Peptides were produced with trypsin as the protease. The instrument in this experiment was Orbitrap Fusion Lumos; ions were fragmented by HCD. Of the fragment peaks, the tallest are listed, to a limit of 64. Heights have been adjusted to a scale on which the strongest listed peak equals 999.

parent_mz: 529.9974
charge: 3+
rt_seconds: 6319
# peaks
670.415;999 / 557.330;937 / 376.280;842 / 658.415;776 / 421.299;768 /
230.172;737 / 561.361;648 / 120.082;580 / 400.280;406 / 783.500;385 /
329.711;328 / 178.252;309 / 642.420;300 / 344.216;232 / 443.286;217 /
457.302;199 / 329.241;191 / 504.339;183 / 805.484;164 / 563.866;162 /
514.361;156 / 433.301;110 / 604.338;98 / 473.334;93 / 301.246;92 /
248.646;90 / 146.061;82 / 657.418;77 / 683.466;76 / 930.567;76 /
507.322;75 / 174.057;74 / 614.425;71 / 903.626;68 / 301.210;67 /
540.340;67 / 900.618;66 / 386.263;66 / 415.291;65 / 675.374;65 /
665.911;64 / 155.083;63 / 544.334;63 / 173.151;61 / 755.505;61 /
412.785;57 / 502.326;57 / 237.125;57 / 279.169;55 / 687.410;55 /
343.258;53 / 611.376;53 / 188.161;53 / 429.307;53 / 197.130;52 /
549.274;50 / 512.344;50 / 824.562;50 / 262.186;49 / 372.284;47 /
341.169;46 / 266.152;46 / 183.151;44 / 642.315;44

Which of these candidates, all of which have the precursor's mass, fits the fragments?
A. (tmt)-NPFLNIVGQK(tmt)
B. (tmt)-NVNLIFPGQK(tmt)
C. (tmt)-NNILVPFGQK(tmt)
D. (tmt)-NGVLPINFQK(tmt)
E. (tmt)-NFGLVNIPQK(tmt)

Answer B: (tmt)-NVNLIFPGQK(tmt).

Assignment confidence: 99%
Fragment assignments: 120.082 immonium F; 155.083 internal PG; 230.172 cleaved tag; 329.711 y4++; 344.216 b1+; 376.280 y1+; 415.291 a2+; 443.286 b2+; 504.339 y2+; 544.334 y3-NH3+; 557.330 b3+; 561.361 y3+; 642.420 a4+; 658.415 y4+; 670.415 b4+; 755.505 a5+; 783.500 b5+; 805.484 y5+; 930.567 b6+